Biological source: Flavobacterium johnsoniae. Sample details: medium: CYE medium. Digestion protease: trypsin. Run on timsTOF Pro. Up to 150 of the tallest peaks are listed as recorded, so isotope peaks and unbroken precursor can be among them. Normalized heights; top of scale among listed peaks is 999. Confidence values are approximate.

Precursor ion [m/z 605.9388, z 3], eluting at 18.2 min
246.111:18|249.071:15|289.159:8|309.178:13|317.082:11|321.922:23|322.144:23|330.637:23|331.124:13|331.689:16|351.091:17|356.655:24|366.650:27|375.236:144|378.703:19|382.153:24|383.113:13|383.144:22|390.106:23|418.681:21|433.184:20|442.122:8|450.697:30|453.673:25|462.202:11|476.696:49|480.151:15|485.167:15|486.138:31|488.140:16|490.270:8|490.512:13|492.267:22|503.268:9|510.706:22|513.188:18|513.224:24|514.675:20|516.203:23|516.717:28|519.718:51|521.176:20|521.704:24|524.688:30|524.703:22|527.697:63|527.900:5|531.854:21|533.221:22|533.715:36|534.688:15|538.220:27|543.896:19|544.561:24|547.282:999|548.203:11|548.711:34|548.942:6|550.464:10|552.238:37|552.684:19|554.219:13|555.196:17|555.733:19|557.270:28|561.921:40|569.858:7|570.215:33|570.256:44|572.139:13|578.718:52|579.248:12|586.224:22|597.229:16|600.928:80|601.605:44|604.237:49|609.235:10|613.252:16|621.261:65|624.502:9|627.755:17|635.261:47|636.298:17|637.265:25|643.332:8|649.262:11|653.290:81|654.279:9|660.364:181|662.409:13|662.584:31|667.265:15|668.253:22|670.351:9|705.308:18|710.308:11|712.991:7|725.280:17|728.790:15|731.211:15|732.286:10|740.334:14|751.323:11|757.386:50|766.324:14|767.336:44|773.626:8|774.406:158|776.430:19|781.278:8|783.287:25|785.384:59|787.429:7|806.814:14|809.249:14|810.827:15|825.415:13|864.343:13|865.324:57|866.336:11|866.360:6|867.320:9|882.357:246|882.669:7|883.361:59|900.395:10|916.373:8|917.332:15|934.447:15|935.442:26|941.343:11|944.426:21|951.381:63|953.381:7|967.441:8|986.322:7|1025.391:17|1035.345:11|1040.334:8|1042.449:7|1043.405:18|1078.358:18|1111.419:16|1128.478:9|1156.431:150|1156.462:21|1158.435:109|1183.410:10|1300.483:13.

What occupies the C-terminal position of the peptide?
Arginine, R.

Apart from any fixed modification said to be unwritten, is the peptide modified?
Yes, specifically carbamidomethylation on C9.

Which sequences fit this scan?
VAHDETNDC[+57.0215]NIGDTVR
Conf.: 99%
Next best: none close

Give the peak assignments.
| m/z | ion |
|---|---|
| 331.124 | internal-TND |
| 375.236 | y3 |
| 378.703 | y7-H2O++ |
| 390.106 | internal-NDC[+57.0215] |
| 490.270 | y4 |
| 513.188 | b9-NH3++ |
| 516.717 | y9-NH3++ |
| 521.704 | b9++ |
| 547.282 | y5 |
| 552.238 | b5 |
| 570.215 | b10-NH3++ |
| 578.718 | b10++ |
| 635.261 | b11++ |
| 643.332 | y6-NH3 |
| 653.290 | b6 |
| 660.364 | y6 |
| 757.386 | y7-NH3 |
| 767.336 | b7 |
| 774.406 | y7 |
| 864.343 | b8-H2O |
| 865.324 | b8-NH3 |
| 882.357 | b8 |
| 883.361 | b8 isotope |
| 934.447 | y8 |
| 1156.431 | b10 |

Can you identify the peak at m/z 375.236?
m/z: 375.236 | Ion: y3 | Description: the last 3 residues (TVR), charge 1+